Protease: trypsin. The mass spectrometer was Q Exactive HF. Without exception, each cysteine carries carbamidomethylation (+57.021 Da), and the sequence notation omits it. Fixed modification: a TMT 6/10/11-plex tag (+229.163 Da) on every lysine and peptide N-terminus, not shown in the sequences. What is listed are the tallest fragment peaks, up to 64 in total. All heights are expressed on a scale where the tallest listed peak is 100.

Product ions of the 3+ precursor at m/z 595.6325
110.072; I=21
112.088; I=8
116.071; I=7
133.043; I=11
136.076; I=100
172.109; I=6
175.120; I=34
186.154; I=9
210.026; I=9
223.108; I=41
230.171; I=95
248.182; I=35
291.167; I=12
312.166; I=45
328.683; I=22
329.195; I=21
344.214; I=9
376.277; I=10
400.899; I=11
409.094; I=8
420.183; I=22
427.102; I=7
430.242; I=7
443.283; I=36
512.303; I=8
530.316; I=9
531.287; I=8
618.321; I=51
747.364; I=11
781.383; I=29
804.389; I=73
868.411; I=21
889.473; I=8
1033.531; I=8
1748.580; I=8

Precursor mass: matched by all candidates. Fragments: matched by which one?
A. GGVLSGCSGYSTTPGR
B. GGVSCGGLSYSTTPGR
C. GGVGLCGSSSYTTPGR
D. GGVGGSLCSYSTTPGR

Best fit: B
Matched b and y fragment ions: 8 for A, 12 for B, 8 for C and 9 for D.

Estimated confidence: very strong
Peak annotations: 175.120 y1, 329.195 y3, 430.242 y4, 531.287 y5, 618.321 y6, 781.383 y7, 868.411 y8, 344.214 b2, 443.283 b3, 530.316 b4, 747.364 b6, 804.389 b7, 312.166 y3-NH3, 512.303 b4-H2O, 112.088 imm(R-NH3), 133.043 imm(C(cam)), 136.076 imm(Y), 230.171 tag ion